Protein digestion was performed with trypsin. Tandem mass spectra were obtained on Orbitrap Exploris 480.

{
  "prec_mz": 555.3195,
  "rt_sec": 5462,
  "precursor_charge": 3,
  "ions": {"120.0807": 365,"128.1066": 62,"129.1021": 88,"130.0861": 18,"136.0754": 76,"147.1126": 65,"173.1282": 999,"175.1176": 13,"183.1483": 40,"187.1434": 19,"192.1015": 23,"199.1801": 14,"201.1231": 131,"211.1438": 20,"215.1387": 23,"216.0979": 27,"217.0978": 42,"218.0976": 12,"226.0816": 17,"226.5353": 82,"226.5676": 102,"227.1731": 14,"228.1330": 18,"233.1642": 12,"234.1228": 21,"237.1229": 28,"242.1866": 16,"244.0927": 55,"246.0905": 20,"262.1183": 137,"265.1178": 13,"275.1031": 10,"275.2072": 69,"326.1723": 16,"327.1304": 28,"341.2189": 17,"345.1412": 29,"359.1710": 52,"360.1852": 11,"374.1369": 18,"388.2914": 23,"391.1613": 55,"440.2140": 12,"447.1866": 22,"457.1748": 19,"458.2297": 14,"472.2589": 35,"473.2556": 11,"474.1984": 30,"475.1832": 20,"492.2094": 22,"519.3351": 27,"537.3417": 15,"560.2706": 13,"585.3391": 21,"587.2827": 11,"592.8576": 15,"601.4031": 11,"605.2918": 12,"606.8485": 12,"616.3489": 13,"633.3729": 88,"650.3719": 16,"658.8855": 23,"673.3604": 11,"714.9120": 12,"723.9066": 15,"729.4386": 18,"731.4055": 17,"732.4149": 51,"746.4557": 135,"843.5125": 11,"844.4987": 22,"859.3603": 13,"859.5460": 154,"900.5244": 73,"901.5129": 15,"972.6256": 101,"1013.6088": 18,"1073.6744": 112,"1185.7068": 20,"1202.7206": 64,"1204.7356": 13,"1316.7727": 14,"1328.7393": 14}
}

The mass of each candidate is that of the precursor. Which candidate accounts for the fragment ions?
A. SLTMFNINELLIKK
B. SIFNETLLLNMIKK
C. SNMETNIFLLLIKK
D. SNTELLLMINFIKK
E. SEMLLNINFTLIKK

B, i.e. SIFNETLLLNMIKK.

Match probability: 99%
Fragment matches: immonium F at 120.0807; y1-H2O at 129.1021; y1-NH3 at 130.0861; y1 at 147.1126; a2 at 173.1282; TL-CO internal at 187.1434; LL-CO internal at 199.1801; b2 at 201.1231; TL internal at 215.1387; NE-CO internal at 216.0979; NM-CO internal at 218.0976; NE-H2O internal at 226.0816; LL internal at 227.1731; LN internal at 228.1330; FN-CO internal at 234.1228; IK internal at 242.1866; NE internal at 244.0927; NM internal at 246.0905; FN internal at 262.1183; y2 at 275.2072; NET-H2O internal at 327.1304; LLN internal at 341.2189; NET internal at 345.1412; y3 at 388.2914; FNE internal at 391.1613; LLNM internal at 472.2589; FNET internal at 492.2094; y4 at 519.3351; y9++ at 537.3417; y10-H2O++ at 592.8576; y5-NH3 at 616.3489; y5 at 633.3729; y11-NH3++ at 650.3719; y11++ at 658.8855; y12-NH3++ at 723.9066; y6-NH3 at 729.4386; y12++ at 732.4149; y6 at 746.4557; y7 at 859.5460; y8 at 972.6256; y9 at 1073.6744; y10-NH3 at 1185.7068; y10 at 1202.7206; y11 at 1316.7727